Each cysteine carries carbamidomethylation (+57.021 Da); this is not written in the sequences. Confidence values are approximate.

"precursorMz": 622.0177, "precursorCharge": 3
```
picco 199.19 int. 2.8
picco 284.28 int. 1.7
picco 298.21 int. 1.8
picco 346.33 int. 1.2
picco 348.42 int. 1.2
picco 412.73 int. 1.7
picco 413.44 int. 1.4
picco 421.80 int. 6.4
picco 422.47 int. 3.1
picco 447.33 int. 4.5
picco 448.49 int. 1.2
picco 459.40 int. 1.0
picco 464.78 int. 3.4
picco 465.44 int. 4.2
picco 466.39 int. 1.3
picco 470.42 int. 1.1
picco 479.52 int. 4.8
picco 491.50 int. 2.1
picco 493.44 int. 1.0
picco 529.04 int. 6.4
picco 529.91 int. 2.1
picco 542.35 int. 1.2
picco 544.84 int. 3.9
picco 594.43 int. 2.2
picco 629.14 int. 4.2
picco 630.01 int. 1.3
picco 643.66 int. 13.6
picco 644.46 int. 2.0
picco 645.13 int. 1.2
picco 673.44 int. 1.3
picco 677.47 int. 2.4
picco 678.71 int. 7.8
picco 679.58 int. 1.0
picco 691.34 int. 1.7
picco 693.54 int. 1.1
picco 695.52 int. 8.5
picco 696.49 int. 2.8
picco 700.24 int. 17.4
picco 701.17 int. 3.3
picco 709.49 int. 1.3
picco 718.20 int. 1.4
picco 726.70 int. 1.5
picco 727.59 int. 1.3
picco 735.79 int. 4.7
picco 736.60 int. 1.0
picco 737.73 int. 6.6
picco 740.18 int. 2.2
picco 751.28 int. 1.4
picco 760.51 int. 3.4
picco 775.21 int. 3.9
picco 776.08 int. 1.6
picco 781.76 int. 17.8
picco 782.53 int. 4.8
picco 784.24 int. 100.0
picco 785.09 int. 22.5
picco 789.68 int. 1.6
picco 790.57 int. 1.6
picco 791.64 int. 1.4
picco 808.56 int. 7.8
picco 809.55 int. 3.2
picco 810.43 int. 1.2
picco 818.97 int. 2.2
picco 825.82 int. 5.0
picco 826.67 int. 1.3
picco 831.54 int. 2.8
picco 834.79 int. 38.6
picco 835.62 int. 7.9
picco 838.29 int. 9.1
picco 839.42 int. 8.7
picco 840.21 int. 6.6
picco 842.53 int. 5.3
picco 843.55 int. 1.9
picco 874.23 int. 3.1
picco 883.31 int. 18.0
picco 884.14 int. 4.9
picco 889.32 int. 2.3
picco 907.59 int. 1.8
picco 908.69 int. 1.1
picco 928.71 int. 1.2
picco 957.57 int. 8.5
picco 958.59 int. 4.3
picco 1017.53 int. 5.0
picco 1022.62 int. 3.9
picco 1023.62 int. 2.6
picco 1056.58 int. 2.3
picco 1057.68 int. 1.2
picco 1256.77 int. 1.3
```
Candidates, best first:
- VPTPNVSLVDFTFTAKK | probable
PTMs: none
Elemental formula: C87H138N20O25
Explained intensity: 52%
Measured neutral mass: 1863.031 Da
Residues whose order the peaks leave open: P4-N5, S7-L8, T14-K17
Fragment matches: 447.33 -> y4; 594.43 -> y5; 695.52 -> y6; 842.53 -> y7; 421.80 -> y7++; 957.57 -> y8; 479.52 -> y8++; 1056.58 -> y9; 529.04 -> y9++; 629.14 -> y11++; 678.71 -> y12++; 784.24 -> y14++; 834.79 -> y15++; 883.31 -> y16++; 808.56 -> b8; 1022.62 -> b10; 448.49 -> y4 13C; 696.49 -> y6 13C; 809.55 -> b8 13C; 843.55 -> y7 13C; 958.59 -> y8 13C; 1023.62 -> b10 13C; 1057.68 -> y9 13C

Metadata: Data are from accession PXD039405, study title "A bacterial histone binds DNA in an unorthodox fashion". The study tests whether the histone-fold protein Bd0055 is an abundant chromatin component in the predatory bacterium Bdellovibrio bacteriovorus. Label-free proteomics was done on whole cell extracts of attack-phase cells and on sucrose-gradient fractions (soluble top fraction versus nucleoid fraction) to measure protein abundance and nucleoid enrichment. This deposit holds whole cell extract runs and top-fraction runs, each in duplicate. Sample conditions: organism: Bdellovibrio bacteriovorus; material: cells; extract: sucrose gradient top fraction (soluble cytosolic proteins); method: LTQ Orbitrap Velos, CID, 120 min stepped gradient. Protease for the digest: trypsin. The peptide ions were fragmented by CID. The fragment scans are low resolution (about ±0.5 m/z).